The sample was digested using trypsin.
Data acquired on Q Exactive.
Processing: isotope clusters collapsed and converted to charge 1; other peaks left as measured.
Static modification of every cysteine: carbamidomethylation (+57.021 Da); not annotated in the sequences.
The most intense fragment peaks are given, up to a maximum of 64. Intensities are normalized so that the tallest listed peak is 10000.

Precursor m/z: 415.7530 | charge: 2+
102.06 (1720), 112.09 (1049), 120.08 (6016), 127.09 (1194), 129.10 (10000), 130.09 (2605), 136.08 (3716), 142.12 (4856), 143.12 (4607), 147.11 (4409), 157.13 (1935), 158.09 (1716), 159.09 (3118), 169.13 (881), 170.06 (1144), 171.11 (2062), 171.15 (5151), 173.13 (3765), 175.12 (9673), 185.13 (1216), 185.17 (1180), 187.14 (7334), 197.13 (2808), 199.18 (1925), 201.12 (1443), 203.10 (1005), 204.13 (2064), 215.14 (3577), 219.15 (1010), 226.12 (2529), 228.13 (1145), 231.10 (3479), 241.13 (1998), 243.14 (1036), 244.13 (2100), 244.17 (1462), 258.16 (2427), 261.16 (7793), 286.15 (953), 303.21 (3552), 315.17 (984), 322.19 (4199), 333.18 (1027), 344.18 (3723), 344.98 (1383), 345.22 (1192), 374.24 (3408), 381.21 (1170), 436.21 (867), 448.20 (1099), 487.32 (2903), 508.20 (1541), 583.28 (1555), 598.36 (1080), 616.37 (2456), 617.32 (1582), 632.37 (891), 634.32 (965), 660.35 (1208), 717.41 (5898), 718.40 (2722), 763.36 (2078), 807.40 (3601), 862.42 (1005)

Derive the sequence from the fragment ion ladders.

Charge 2+ and m/z 415.7530 put the neutral mass of the precursor at 829.491 Da.

y series from the C-terminal end, starting value H2O + H+ (19.018):
y1 147.11: +128.09 = K
y2 261.16: +114.05 = N
y3 374.24: +113.08 = L/I
y4 487.32: +113.08 = L/I
y5 616.37: +129.05 = E
y6 717.41: +101.04 = T
Last y -> MH+ (whole peptide): 113.09 = L/I

For the b series, read from the N-terminus and start from a proton (1.007):
b2 215.14: +214.13 = maybe L/I + T; order not shown
b3 344.18: +129.04 = E

It matches ITELLNK, which is 829.491 Da by calculation. The steps do not tell L from I, so the letters chosen there are not shown by the ladders.

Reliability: strong
Peaks accounted for: y1-18 = 129.10 | y2 = 261.16 | a2 = 187.14 | y6 = 717.41 | y1 = 147.11 | b3 = 344.18 | b2 = 215.14 | y3 = 374.24 | y4 = 487.32 | b2-18 = 197.13 | y1-17 = 130.09 | y5 = 616.37 | y2-17 = 244.13 | immonium E = 102.06 | y4^2 = 244.17 | y5-18 = 598.36